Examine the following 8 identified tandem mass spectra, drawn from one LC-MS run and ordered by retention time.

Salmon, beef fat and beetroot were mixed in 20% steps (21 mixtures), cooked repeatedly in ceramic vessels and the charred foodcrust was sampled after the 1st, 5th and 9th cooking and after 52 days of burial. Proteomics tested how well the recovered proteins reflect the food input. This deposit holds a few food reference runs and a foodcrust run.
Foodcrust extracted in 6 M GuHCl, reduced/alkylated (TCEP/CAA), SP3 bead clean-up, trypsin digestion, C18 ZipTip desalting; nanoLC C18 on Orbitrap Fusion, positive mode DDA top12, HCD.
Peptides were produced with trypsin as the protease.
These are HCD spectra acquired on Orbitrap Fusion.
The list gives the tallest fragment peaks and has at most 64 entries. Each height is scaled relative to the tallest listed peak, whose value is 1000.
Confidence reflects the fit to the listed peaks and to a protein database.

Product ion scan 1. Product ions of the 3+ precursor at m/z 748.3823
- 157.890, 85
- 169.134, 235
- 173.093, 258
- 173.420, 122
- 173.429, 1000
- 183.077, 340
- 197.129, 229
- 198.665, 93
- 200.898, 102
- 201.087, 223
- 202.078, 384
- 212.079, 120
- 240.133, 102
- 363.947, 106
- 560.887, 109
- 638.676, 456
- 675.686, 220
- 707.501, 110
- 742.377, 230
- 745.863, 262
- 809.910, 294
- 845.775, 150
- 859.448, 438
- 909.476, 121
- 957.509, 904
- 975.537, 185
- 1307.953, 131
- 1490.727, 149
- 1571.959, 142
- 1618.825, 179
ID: EAEPVVKEEEQEVKEETLK
Conf.: 0.90
Other possibilities: nothing close
Molecular formula: C96H159N23O38 | Intensity explained: 59% | Order taken from the database: E1-A2, P4-V5, E8-Q11, E12-K19
Ion assignments:
169.134	int. PV-28
173.093	a2
183.077	b2-18
197.129	int. PV
201.087	b2
638.676	y16^3
742.377	precursor-18^3
745.863	y12^2
809.910	y13^2
859.448	y14^2
957.509	y16^2
975.537	y8
1490.727	y12
1618.825	y13

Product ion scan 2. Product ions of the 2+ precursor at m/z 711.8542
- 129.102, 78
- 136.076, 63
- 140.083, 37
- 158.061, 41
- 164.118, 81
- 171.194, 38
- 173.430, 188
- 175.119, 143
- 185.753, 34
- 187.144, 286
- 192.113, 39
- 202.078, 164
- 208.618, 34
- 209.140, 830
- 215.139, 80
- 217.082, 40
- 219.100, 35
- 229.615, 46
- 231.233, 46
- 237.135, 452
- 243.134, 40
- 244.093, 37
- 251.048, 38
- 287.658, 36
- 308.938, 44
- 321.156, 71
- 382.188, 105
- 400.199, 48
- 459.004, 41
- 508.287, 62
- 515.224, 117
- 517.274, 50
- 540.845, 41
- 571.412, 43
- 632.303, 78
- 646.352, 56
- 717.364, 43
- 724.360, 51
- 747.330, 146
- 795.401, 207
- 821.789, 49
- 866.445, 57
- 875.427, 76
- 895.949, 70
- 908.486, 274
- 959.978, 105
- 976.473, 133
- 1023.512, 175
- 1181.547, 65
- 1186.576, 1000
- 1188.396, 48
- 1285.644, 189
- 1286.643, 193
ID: HVYDIASEAVYR
Conf.: 0.99
Other possibilities: nothing close
Molecular formula: C64H95N17O20 | Intensity explained: 61% | Order taken from the database: S7-E8, A9-Y11
Ion assignments:
136.076	imm. Y
175.119	y1
209.140	a2
217.082	int. SE
237.135	b2
321.156	y2-17
382.188	b3-18
400.199	b3
508.287	y4
515.224	b4
724.360	y6
795.401	y7
908.486	y8
1023.512	y9
1186.576	y10
1285.644	y11
1286.643	y11 M+1

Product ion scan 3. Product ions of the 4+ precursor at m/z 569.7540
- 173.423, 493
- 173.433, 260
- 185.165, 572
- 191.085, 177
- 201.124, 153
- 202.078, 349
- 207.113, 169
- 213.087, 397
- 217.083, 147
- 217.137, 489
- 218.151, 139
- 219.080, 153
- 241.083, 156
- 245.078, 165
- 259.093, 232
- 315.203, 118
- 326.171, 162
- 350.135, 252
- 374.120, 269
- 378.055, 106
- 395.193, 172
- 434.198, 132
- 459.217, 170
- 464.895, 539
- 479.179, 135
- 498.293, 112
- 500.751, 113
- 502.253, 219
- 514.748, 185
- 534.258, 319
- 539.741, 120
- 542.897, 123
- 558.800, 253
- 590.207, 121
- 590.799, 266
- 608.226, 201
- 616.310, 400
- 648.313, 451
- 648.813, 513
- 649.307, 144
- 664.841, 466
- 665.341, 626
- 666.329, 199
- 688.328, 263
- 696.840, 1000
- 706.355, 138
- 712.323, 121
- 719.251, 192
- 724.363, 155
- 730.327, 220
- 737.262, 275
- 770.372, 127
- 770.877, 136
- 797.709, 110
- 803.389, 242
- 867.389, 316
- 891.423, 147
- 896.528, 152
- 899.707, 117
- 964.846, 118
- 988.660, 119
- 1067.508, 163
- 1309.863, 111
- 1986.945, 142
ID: FSDEEEFPDLSLHNNHM[Oxidation]AK
Conf.: 0.99
Other possibilities: nothing close
Molecular formula: C98H142N26O35S | Intensity explained: 57% | Order taken from the database: F1-D3, S11-L12, N14-M17, A18-K19
Ion assignments:
201.124	y2-17
207.113	a2
218.151	y2
326.171	int. PDL
350.135	b3
374.120	int. DEE
434.198	y7^2
464.895	y12^3
479.179	b4
534.258	y9^2
558.800	y10-64^2
590.207	b5-18
590.799	y10^2
608.226	b5
616.310	y11-64^2
648.313	y11^2
648.813	y11^2 M+1
664.841	y12-64^2
665.341	y12-64^2 M+1
666.329	y6-64
688.328	y12-17^2
696.840	y12^2
719.251	b6-18
730.327	y6
737.262	b6
770.372	y13^2
770.877	y13^2 M+1
803.389	y7-64
867.389	y7
1067.508	y9

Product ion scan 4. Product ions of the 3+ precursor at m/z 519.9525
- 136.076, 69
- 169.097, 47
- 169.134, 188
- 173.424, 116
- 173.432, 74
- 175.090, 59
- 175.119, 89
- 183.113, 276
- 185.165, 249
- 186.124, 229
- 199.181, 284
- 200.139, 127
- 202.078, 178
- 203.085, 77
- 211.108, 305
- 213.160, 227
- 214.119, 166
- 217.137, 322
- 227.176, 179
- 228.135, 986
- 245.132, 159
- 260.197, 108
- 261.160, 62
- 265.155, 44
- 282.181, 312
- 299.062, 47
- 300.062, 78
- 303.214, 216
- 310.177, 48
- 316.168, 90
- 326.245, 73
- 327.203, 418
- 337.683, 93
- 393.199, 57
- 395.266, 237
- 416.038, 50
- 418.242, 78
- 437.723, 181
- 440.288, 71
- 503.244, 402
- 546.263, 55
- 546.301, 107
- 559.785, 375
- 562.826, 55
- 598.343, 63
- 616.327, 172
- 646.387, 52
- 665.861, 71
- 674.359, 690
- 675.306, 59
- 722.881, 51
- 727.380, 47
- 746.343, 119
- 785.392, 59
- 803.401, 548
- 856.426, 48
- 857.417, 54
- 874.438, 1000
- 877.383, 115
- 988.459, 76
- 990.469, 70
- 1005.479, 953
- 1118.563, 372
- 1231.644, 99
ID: LNVIIMAEGAQDRK
Conf.: 0.99
Other possibilities: nothing close
Molecular formula: C66H116N20O21S | Intensity explained: 79% | Order taken from the database: G9-A10, R13-K14
Ion assignments:
175.090	int. MA-28
185.165	int. VI-28
186.124	int. NV-28
199.181	int. II-28
200.139	a2
203.085	int. MA
211.108	b2-17
213.160	int. VI
214.119	int. NV
217.137	int. IM-28
227.176	int. II
228.135	b2
245.132	int. IM
303.214	y2
310.177	b3-17
316.168	int. IMA
326.245	int. VII
327.203	b3
337.683	y6^2
393.199	y7-18^2
418.242	y3
437.723	y8^2
440.288	b4
503.244	y9^2
546.301	y4
559.785	y10^2
616.327	y11^2
665.861	y12^2
674.359	y6
722.881	y13^2
785.392	y7-18
803.401	y7
856.426	y8-18
857.417	y8-17
874.438	y8
988.459	y9-17
1005.479	y9
1118.563	y10
1231.644	y11

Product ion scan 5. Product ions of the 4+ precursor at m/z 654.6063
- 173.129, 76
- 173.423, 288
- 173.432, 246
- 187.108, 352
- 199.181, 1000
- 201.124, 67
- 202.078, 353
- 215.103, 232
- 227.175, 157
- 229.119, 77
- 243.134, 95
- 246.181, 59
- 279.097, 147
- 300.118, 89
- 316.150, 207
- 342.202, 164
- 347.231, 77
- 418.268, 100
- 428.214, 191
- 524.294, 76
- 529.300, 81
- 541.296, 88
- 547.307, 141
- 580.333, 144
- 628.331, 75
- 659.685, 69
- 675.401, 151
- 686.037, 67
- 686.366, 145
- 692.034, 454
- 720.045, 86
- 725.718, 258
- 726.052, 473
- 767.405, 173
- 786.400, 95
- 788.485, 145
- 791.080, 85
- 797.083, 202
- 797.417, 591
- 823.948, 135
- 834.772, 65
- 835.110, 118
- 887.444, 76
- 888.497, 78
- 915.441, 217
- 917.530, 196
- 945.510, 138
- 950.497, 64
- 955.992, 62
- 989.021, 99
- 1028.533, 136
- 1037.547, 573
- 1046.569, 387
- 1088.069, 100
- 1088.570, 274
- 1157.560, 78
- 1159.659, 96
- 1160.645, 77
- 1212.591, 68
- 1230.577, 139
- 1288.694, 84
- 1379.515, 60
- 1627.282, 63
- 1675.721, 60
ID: IIDVTPSDKISSAEIEEIKEATVK
Conf.: 0.99
Other possibilities: nothing close
Molecular formula: C114H195N27O42 | Intensity explained: 68% | Order taken from the database: D8-K9, S11-A13, V23-K24
Ion assignments:
187.108	int. DV-28
199.181	a2
201.124	y4-17^2
215.103	int. DV
227.175	b2
229.119	int. ID
243.134	int. EI
246.181	y2
300.118	int. PSD
316.150	int. DVT
342.202	b3
347.231	y3
418.268	y4
428.214	int. PSDK
529.300	y5-18
541.296	int. PSDKI
547.307	y5
580.333	y10^2
628.331	int. PSDKIS
659.685	y18^3
675.401	y6
692.034	y19^3
725.718	y20^3
726.052	y20^3 M+1
767.405	y14^2
788.485	y7
797.083	y22^3
823.948	y15^2
834.772	y23^3
835.110	y23^3 M+1
917.530	y8
945.510	y17^2
989.021	y18^2
1028.533	y19-18^2
1037.547	y19^2
1046.569	y9
1088.069	y20^2
1159.659	y10
1288.694	y11

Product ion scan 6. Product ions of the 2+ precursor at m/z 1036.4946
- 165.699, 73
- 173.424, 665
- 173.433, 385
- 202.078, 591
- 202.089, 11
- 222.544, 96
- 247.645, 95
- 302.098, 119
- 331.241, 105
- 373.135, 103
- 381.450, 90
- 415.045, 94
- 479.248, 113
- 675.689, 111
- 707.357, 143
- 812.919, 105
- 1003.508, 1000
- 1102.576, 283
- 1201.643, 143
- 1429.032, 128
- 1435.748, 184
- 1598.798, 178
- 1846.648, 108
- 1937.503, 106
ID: DDAATYSFVVPAQDISTSGK
Conf.: 0.90
Other possibilities: nothing close
Molecular formula: C90H138N22O34 | Intensity explained: 45% | Order taken from the database: D1-A3, S7-F8, P11-Q13, D14-I15, S16-K20
Ion assignments:
302.098	b3
373.135	b4
479.248	y5
707.357	y7
1003.508	y10
1102.576	y11
1201.643	y12
1435.748	y14
1598.798	y15

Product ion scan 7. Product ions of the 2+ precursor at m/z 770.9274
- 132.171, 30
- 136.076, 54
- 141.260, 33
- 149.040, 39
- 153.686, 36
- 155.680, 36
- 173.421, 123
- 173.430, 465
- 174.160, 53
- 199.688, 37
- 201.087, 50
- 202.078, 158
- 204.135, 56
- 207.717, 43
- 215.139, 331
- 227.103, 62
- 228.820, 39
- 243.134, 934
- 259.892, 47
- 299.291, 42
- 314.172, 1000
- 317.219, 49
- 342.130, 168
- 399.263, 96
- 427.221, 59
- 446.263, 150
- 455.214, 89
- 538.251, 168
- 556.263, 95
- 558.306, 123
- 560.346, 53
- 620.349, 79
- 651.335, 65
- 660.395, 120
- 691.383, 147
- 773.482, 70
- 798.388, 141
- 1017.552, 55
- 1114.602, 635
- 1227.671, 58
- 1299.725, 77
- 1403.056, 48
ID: IEALPEDITIELGK
Conf.: 0.99
Other possibilities: nothing close
Molecular formula: C69H117N15O24 | Intensity explained: 62% | Order taken from the database: I1-E2, E6-D7, T9-I10, G13-K14
Ion assignments:
201.087	int. EA
204.135	y2
215.139	a2
227.103	int. PE
243.134	b2
314.172	b3
317.219	y3
342.130	int. PED
446.263	y4
455.214	int. LPED
556.263	int. PEDIT
660.395	y6
773.482	y7
1017.552	y9
1114.602	y10

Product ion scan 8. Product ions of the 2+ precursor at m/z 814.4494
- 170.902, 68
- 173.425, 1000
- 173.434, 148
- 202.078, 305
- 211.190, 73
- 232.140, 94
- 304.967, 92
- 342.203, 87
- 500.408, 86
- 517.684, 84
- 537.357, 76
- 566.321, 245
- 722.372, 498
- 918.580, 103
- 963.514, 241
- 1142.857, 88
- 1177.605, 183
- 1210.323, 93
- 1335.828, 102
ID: [Gln->pyro-Glu]-QLLLDVLQPQQHGR
Conf.: 0.90
Other possibilities: nothing close
Molecular formula: C72H118N22O21 | Intensity explained: 37% | Order taken from the database: Q1-L4, L7-Q8, P9-H12, G13-R14
Ion assignments:
232.140	y2
342.203	int. LLD
566.321	b5
722.372	y6
963.514	y8
1177.605	y10